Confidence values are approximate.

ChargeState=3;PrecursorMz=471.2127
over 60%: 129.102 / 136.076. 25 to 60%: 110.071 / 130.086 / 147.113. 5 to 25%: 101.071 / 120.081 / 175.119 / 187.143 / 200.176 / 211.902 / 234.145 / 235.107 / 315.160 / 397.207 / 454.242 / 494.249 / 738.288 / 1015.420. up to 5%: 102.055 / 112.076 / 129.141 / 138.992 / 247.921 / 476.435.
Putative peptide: HREAYQDDYSK
Match probability: 0.90
Modified residues: none
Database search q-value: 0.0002
Protein match: Glutamate synthase [NADPH] large chain (gltA, P39812)
Organism: Bacillus subtilis
Interpreted peaks: 101.071 [immonium Q]; 102.055 [immonium E]; 110.071 [immonium H]; 129.102 [y1-H2O]; 130.086 [y1-NH3]; 136.076 [immonium Y]; 147.113 [y1]; 234.145 [y2]; 235.107 [int. AY]; 397.207 [y3]; 494.249 [b4]; 738.288 [y6-NH3]; 1015.420 [b8]

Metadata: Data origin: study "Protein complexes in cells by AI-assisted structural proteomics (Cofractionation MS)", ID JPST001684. The sample was taken from Bacillus subtilis subsp. subtilis str. 168. The sample: strain: 168. Digestion of the proteins employed trypsin. The mass spectrometer was Q Exactive.